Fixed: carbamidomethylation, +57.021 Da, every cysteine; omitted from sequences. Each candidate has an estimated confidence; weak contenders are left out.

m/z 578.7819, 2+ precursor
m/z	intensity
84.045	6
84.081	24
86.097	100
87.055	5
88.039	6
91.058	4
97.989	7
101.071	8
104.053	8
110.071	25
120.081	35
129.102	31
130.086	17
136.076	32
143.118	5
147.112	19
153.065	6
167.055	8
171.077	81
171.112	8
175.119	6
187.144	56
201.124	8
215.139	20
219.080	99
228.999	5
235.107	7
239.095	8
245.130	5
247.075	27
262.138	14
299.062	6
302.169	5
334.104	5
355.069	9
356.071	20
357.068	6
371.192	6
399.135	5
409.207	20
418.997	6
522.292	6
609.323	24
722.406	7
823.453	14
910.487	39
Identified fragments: 84.081 (imm(K-NH3)), 86.097 (imm(L/I)), 88.039 (a1), 104.053 (imm(M)), 120.081 (imm(F)), 129.102 (y1-H2O), 130.086 (y1-NH3), 147.112 (y1), 187.144 (int. TI-CO), 201.124 (int. IS), 215.139 (int. TI), 219.080 (a2), 247.075 (b2), 262.138 (y2), 302.169 (int. STI), 334.104 (b3), 409.207 (y3), 522.292 (y4), 609.323 (y5), 722.406 (y6), 823.453 (y7), 910.487 (y8)
Proposed sequence: DMSTISLFDK
Certainty: confident
Mods: none
Molecular formula: C50H81N11O18S
Calculated monoisotopic mass: 1155.5482 Da
Mass error: +0.9 ppm
Bonds covered: 8 of 9
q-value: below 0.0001
Neutral mass: 1155.549 Da
Order not fixed by the main ion series: D1-M2

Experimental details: The sample is from Caenorhabditis elegans. Sample conditions: material: whole animals, neuronal proteins labelled by TurboID; genotype: pan-neuronal pkc-1(A160E) gain of function; pan-neuronal TurboID; time: young adult; extract: streptavidin-enriched proteins, total peptides. The protease used was trypsin. Tandem mass spectra were obtained on Q Exactive HF by means of HCD fragmentation.